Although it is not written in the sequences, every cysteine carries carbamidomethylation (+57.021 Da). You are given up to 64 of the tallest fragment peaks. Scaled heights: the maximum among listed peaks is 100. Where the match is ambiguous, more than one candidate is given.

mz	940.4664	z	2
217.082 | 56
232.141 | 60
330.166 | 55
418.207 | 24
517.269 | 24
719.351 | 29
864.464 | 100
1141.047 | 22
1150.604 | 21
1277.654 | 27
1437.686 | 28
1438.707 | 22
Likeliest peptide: SELLCGADGLPHLVADGR
How sure: very likely, 90%
Other contenders: -
PTMs: only the fixed ones
Molecular formula: C79H130N24O27S
Calculated monoisotopic mass: 1878.9258 Da
Peak annotations: 217.082 is b2 | 232.141 is y2 | 330.166 is b3 | 418.207 is y4 | 517.269 is y5 | 719.351 is y14++ | 864.464 is y8 | 1277.654 is y13 | 1437.686 is y14

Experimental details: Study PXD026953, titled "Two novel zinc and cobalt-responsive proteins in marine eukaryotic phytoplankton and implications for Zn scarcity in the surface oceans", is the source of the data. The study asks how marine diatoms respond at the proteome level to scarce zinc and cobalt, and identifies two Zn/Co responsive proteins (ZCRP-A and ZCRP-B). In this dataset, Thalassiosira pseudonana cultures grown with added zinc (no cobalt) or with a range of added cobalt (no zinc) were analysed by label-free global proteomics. The sample: organism: Thalassiosira pseudonana; strain: CCMP1335; material: whole cells; treatment: zinc added (no cobalt); time: log phase; medium: EDTA-buffered trace metal seawater medium. The protease here was trypsin. Data were collected on Q Exactive.